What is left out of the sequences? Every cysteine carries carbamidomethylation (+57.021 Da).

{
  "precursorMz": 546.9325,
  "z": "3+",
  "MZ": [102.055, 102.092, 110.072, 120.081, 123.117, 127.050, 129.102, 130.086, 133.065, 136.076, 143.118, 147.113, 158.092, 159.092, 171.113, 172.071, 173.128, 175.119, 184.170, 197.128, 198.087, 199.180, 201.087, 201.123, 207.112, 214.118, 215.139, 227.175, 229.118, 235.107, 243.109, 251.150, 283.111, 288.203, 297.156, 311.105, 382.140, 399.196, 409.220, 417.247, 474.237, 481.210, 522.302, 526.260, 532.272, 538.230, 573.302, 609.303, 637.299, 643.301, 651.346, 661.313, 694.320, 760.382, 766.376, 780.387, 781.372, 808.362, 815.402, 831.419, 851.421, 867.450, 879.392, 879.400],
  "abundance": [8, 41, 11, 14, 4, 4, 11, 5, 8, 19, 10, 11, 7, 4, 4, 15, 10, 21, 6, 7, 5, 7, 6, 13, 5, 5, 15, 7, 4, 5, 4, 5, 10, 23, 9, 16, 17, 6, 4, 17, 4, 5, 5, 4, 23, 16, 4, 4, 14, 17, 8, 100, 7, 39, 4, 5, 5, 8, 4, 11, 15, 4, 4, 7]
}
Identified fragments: y1 +R at 175.119, y2 +L at 288.203, y3 +E at 417.247, y4 +D at 532.272, y5 +E at 661.313, y6 +V at 760.382, y7 +A at 831.419, b2 +M(+15.99)Y at 311.105, b3 +A at 382.140, b4 +V at 481.210, b5 +G at 538.230, b6 +V at 637.299, b7 +G at 694.320, b8 +N at 808.362, b9 +A at 879.400, y1-NH3 at 158.092, y5-H2O at 643.301, b5-CH4SO at 474.237, b6-CH4SO at 573.302, b9-CH4SO at 815.402, a2 at 283.111, a6 at 609.303, internal-AV-CO at 143.118, internal-AV at 171.113, internal-GN at 172.071, internal-VE-CO at 201.123, internal-YA-CO at 207.112, internal-GVG at 214.118, internal-VE at 229.118, internal-YA at 235.107, internal-GNA at 243.109, imm E at 102.055, imm Y at 136.076
Ranked matches:
1. M(+15.99)YAVGVGNAVEDELR	99%
Modified residues: oxidation on M1; Monoisotopic mass: 1637.7719 Da; Share of listed intensity explained: 65%; Cleavages seen: 13 of 14; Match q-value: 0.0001; Neutral mass: 1637.776 Da; Stretches of unproven order: M1-Y2

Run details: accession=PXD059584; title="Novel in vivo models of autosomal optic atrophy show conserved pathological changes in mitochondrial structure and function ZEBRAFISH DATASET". The sample originates from Danio rerio. Conditions of this sample: material: larval heads. For digestion, trypsin was used. The experiment used Q Exactive as its mass spectrometer. Fragments with a clear isotope pattern were recalculated as singly charged ions.